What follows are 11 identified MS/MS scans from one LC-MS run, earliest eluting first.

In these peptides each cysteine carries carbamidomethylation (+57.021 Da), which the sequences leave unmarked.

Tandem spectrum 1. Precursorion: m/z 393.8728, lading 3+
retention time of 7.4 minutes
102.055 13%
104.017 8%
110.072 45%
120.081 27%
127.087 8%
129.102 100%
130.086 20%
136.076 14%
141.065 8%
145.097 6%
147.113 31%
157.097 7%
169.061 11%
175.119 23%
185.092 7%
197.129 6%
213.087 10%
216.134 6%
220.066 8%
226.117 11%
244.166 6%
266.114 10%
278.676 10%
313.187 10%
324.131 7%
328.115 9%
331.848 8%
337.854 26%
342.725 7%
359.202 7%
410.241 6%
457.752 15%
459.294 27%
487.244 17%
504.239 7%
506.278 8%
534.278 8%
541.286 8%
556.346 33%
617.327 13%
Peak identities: 129.102 (y1-H2O); 130.086 (y1-NH3); 141.065 (a2); 147.113 (y1); 169.061 (b2); 266.114 (b3); 278.676 (y5²⁺); 313.187 (int. PSK); 328.115 (int. PDD); 337.854 (y9³⁺); 342.725 (y6²⁺); 410.241 (int. KPPS); 457.752 (y8²⁺); 459.294 (y4); 506.278 (y9²⁺); 556.346 (y5)
Top candidate: [-17.0265]-QGPDDKPPSKK - secure, 99%
Modified residues: cyclisation to pyroglutamate on the N-terminus; Theoretical neutral mass: 1178.5932 Da

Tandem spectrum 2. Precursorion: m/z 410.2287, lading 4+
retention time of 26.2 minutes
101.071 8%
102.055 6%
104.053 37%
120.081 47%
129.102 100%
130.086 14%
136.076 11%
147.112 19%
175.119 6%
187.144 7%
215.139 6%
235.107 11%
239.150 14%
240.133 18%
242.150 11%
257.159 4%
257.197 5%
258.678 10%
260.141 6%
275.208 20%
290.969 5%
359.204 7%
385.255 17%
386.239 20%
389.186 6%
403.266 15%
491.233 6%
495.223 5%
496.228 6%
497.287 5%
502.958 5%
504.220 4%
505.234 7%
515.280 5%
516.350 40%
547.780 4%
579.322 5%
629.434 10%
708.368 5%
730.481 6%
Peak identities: 101.071 (Imm-Q); 102.055 (Imm-E); 104.053 (Imm-M); 120.081 (Imm-F); 129.102 (y1-H2O); 130.086 (y1-NH3); 147.112 (y1); 187.144 (int. TI-CO); 215.139 (int. TI); 242.150 (int. LQ); 257.159 (int. QK); 257.197 (y2-H2O); 258.678 (y4²⁺); 260.141 (b2); 275.208 (y2); 385.255 (y3-H2O); 386.239 (y3-NH3); 389.186 (b3); 403.266 (y3); 496.228 (b8-H2O²⁺); 502.958 (y12³⁺); 505.234 (b8²⁺); 515.280 (int. KEEK); 516.350 (y4); 629.434 (y5); 730.481 (y6)
Top candidate: MKEEKDFTILQKK - secure, 99%
Modified residues: none; Theoretical neutral mass: 1636.8858 Da

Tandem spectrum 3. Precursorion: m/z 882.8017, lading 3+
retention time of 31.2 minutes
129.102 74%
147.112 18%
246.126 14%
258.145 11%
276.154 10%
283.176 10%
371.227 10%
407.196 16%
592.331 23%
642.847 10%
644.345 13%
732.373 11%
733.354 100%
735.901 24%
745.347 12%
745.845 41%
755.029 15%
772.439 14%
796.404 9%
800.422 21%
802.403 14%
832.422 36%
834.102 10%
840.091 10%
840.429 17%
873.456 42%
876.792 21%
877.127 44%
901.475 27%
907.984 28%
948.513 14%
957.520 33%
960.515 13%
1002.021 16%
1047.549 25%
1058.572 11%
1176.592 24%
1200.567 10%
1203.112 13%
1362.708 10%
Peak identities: 129.102 (y1-H2O); 147.112 (y1); 258.145 (y2-H2O); 276.154 (y2); 283.176 (int. PGK); 371.227 (b3); 407.196 (y3); 592.331 (b10²⁺); 642.847 (b11²⁺); 644.345 (b5); 732.373 (y13²⁺); 733.354 (y6); 735.901 (b13²⁺); 772.439 (b6); 800.422 (b14²⁺); 802.403 (y21³⁺); 832.422 (y7); 873.456 (y16²⁺); 876.792 (precursor-H2O³⁺); 877.127 (precursor-NH3³⁺); 901.475 (b7); 907.984 (b16²⁺); 948.513 (b17-H2O²⁺); 957.520 (b17²⁺); 960.515 (y8); 1002.021 (y18²⁺); 1047.549 (y9); 1058.572 (y19²⁺); 1176.592 (y10); 1203.112 (y21²⁺); 1362.708 (y12)
Top candidate: KLECLKEPGKTSVESKVPTQMEK - secure, 99%
Modified residues: only the fixed ones; Theoretical neutral mass: 2645.3768 Da

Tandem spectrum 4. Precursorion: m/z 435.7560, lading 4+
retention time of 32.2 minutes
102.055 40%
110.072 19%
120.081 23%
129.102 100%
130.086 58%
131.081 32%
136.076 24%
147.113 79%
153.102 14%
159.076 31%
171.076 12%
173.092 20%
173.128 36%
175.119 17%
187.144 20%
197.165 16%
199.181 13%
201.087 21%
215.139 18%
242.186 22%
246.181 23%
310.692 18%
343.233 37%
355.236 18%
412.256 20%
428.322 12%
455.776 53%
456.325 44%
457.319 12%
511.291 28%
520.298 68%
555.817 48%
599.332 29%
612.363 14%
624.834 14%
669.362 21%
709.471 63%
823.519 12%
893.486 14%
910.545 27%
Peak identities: 102.055 (Imm-E); 129.102 (y1-H2O); 130.086 (y1-NH3); 131.081 (int. SA-CO); 147.113 (y1); 159.076 (int. SA); 173.092 (int. AE-CO); 187.144 (int. LT-CO); 201.087 (int. AE); 215.139 (int. LT); 242.186 (b2); 246.181 (y2); 343.233 (b3); 355.236 (y6²⁺); 412.256 (y7²⁺); 455.776 (y8²⁺); 511.291 (y9-H2O²⁺); 520.298 (y9²⁺); 555.817 (y10²⁺); 599.332 (y11²⁺); 709.471 (y6); 823.519 (y7); 910.545 (y8)
Top candidate: KLTLSSAESNPRPIVK - secure, 99%
Modified residues: none; Theoretical neutral mass: 1738.9941 Da

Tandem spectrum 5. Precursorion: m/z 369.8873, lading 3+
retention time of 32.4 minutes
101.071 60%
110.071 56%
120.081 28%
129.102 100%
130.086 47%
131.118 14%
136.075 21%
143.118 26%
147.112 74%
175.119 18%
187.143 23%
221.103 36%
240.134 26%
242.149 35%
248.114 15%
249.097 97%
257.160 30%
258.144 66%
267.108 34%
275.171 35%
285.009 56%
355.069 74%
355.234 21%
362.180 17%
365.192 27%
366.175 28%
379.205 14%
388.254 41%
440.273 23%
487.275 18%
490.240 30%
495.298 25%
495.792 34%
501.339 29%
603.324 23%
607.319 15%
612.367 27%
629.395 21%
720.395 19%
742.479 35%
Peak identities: 101.071 (Imm-Q); 110.071 (Imm-H); 129.102 (y1-H2O); 130.086 (y1-NH3); 147.112 (y1); 240.134 (b4²⁺); 257.160 (y2-H2O); 258.144 (y2-NH3); 275.171 (y2); 355.234 (int. IQL); 366.175 (b3); 379.205 (int. HIQ); 388.254 (y3); 440.273 (y7²⁺); 501.339 (y4); 607.319 (b5); 612.367 (y5-NH3); 629.395 (y5); 720.395 (b6); 742.479 (y6)
Top candidate: VQ[+0.9840]HIQLLQK - secure, 99%
Modified residues: deamidation on Q2; Theoretical neutral mass: 1106.6448 Da

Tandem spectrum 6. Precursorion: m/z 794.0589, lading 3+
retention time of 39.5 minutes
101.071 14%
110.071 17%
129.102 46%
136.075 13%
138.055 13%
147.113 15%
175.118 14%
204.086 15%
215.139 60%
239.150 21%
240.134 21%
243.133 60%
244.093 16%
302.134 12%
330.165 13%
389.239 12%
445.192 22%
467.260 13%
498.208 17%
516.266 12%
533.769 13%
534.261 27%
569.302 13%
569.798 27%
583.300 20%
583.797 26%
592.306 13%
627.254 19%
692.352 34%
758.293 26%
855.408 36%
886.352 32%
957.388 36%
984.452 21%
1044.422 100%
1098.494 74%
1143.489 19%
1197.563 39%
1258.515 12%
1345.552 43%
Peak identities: 101.071 (a1); 129.102 (y1-H2O); 136.075 (Imm-Y); 147.113 (y1); 239.150 (b2-H2O); 240.134 (b2-NH3); 330.165 (int. SEL); 389.239 (y3); 467.260 (b4-NH3); 533.769 (b9-H2O²⁺); 534.261 (b9-NH3²⁺); 583.300 (b10-H2O²⁺); 583.797 (b10-NH3²⁺); 592.306 (b10²⁺); 692.352 (y6); 855.408 (y7); 984.452 (y8); 1098.494 (y9); 1197.563 (y10)
Top candidate: QKQVKDNENVVNEYSSELEK - probable, 90%
Modified residues: none; Theoretical neutral mass: 2379.1554 Da

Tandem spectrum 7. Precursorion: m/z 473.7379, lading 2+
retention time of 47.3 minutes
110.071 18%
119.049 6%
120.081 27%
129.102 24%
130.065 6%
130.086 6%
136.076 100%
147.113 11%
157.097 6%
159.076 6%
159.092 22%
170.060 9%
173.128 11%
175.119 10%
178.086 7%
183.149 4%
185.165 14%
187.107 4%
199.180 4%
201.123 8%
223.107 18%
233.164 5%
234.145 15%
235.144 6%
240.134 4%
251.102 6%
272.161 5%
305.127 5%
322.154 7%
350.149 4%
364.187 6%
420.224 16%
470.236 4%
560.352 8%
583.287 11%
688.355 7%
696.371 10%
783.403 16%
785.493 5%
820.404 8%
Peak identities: 129.102 (y1-H2O); 130.086 (y1-NH3); 136.076 (Imm-Y); 147.113 (y1); 159.092 (Imm-W); 173.128 (int. SL-CO); 201.123 (int. SL); 223.107 (a2); 234.145 (y2); 251.102 (b2); 322.154 (int. YW-CO); 350.149 (int. YW); 364.187 (b3); 420.224 (y3); 583.287 (y4); 696.371 (y5); 783.403 (y6)
Top candidate: YSLYWSK - secure, 99%
Modified residues: none; Theoretical neutral mass: 945.4596 Da

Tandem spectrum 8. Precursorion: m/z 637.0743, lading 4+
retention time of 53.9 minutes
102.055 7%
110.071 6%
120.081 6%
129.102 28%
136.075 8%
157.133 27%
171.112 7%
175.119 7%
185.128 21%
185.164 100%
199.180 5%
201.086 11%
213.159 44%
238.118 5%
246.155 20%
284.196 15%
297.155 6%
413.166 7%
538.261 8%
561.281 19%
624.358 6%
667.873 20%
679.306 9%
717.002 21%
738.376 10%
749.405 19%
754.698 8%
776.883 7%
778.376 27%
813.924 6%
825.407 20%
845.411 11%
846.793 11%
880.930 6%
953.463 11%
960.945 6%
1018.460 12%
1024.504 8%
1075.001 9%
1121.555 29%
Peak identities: 102.055 (Imm-E); 110.071 (Imm-H); 136.075 (Imm-Y); 157.133 (int. AL-CO); 171.112 (int. VA); 175.119 (y1); 185.128 (int. AL); 185.164 (a2); 201.086 (int. EA); 213.159 (b2); 246.155 (y2); 284.196 (b3); 297.155 (int. PAQ); 538.261 (y4); 561.281 (y10²⁺); 679.306 (y18³⁺); 717.002 (y19³⁺); 738.376 (y6); 754.698 (y20³⁺); 776.883 (y14²⁺); 778.376 (y21³⁺); 825.407 (y7); 845.411 (y15²⁺); 880.930 (y16²⁺); 953.463 (y8); 960.945 (y17²⁺); 1018.460 (y18²⁺); 1024.504 (y9); 1075.001 (y19²⁺); 1121.555 (y10)
Top candidate: LVALLDCAHDSTKPAQSSLYEAR - secure, 99%
Modified residues: only the fixed ones; Theoretical neutral mass: 2544.2642 Da

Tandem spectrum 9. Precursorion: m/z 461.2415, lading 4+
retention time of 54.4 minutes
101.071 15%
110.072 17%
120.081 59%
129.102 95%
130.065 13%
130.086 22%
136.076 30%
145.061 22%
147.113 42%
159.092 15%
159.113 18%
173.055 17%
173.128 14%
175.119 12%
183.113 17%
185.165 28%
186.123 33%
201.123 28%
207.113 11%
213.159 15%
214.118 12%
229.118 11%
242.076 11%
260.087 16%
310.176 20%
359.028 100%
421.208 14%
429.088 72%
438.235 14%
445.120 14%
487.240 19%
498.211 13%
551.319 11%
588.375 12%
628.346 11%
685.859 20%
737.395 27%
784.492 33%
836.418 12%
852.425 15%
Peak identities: 101.071 (Imm-Q); 120.081 (Imm-F); 129.102 (y1-H2O); 130.086 (y1-NH3); 136.076 (Imm-Y); 147.113 (y1); 159.092 (Imm-W); 201.123 (a2); 229.118 (b2); 242.076 (int. DGS-H2O); 260.087 (int. DGS); 310.176 (y2); 421.208 (y3-NH3); 438.235 (y3); 551.319 (y4); 628.346 (y9²⁺); 685.859 (y10²⁺); 737.395 (y5); 852.425 (y6)
Top candidate: LDGSVDFKKN[+0.9840]WIQYK - secure, 99%
Modified residues: deamidation on N10; Theoretical neutral mass: 1840.9360 Da

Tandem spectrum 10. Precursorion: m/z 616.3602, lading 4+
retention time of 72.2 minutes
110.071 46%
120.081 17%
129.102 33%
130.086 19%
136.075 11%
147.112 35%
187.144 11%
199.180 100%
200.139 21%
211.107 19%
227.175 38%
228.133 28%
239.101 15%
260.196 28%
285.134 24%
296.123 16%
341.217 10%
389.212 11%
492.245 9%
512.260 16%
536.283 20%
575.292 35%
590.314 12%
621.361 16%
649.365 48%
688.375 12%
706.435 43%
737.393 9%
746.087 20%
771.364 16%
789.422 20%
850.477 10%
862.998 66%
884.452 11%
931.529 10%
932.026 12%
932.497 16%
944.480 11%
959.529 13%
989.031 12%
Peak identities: 110.071 (Imm-H); 120.081 (Imm-F); 129.102 (y1-H2O); 130.086 (y1-NH3); 136.075 (Imm-Y); 147.112 (y1); 187.144 (y3²⁺); 199.180 (a2); 200.139 (int. LN-CO); 227.175 (b2); 228.133 (int. LN); 260.196 (y2); 285.134 (int. FH); 341.217 (b3); 512.260 (int. NIFH); 706.435 (y12²⁺); 746.087 (y19³⁺); 862.998 (y15²⁺); 931.529 (y16²⁺); 932.026 (y16²⁺ iso1); 989.031 (b17²⁺)
Top candidate: LLNIFHPTDPVAYRLEPLILK - probable, 90%
Modified residues: none; Theoretical neutral mass: 2461.4097 Da

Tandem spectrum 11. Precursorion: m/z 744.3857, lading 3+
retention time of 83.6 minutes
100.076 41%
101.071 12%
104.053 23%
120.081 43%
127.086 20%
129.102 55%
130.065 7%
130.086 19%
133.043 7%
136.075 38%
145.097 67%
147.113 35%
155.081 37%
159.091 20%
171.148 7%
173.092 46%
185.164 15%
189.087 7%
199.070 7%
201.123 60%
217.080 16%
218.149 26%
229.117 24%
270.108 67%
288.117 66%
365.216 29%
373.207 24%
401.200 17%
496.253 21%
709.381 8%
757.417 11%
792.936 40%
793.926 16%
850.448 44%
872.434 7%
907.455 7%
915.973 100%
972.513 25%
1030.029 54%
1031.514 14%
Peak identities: 104.053 (Imm-M); 120.081 (Imm-F); 129.102 (y1-H2O); 130.086 (y1-NH3); 136.075 (Imm-Y); 145.097 (a2); 147.113 (y1); 155.081 (b2-H2O); 173.092 (b2); 189.087 (int. TD-CO); 199.070 (int. TD-H2O); 201.123 (y2-NH3); 217.080 (int. TD); 218.149 (y2); 229.117 (int. DI); 270.108 (b3-H2O); 288.117 (b3); 365.216 (y3); 373.207 (a4); 401.200 (b4); 496.253 (y4); 757.417 (y12²⁺); 792.936 (y13²⁺); 850.448 (y14²⁺); 872.434 (y7); 907.455 (y15-NH3²⁺); 915.973 (y15²⁺); 972.513 (y16²⁺); 1030.029 (y17²⁺)
Top candidate: ATDIMDAMLRKLYNVMFAK - secure, 99%
Modified residues: none; Theoretical neutral mass: 2230.1312 Da

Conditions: The sample material stems from Homo sapiens. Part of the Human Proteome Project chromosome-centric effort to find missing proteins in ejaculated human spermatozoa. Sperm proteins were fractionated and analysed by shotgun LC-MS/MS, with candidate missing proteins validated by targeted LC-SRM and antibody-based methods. Recorded for this sample: material: ejaculated spermatozoa. Proteolytic enzyme: trypsin. Fragmentation technique: HCD.